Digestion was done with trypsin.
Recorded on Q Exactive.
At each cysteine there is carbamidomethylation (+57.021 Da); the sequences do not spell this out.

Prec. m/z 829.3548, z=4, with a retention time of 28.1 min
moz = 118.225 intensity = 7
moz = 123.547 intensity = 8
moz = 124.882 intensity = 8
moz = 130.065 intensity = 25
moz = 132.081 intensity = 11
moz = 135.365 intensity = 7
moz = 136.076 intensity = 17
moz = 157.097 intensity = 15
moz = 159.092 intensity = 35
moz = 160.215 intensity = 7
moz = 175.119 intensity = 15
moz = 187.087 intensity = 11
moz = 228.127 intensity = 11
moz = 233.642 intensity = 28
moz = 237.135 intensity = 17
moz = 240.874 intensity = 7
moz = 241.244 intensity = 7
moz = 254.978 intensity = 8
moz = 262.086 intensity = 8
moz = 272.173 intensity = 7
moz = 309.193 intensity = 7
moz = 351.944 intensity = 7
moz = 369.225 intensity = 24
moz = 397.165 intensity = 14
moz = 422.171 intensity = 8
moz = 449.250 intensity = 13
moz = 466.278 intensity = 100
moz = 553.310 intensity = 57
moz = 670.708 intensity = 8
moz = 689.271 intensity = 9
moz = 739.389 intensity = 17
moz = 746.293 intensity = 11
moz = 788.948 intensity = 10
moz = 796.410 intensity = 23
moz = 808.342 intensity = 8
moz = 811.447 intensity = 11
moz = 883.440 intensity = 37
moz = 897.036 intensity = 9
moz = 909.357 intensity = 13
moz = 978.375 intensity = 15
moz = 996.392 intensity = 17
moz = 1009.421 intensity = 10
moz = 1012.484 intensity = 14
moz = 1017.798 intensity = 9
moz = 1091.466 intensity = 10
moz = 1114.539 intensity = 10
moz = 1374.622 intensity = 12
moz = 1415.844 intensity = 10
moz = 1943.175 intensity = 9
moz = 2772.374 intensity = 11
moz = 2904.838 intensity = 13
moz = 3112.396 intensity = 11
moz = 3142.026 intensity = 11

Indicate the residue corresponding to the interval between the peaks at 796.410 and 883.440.
The difference is 87.030, which corresponds to serine (S), residue mass 87.032.

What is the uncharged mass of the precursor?
It is 3313.390 Da, since (m/z − 1.00728) × 4 gives that value.

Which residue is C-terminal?
Arginine [R].

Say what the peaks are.
y4 at 466.278; y5 at 553.310; y8 at 883.440; W immonium at 159.092; y4++ at 233.642; y3 at 369.225; y7 at 796.410; y6 at 739.389; b2 at 237.135; Y immonium at 136.076; b8 at 996.392; y1 at 175.119; b8-H2O at 978.375; y9 at 1012.484; b3 at 397.165; y4-NH3 at 449.250; b7 at 909.357; y12 at 1374.622; b6 at 746.293; b9-H2O at 1091.466; b5 at 689.271; int. TC at 262.086; y2 at 272.173

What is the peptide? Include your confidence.
VHCYEGYSLQNDQNTMTCTESGWSPPPR
ID confidence: secure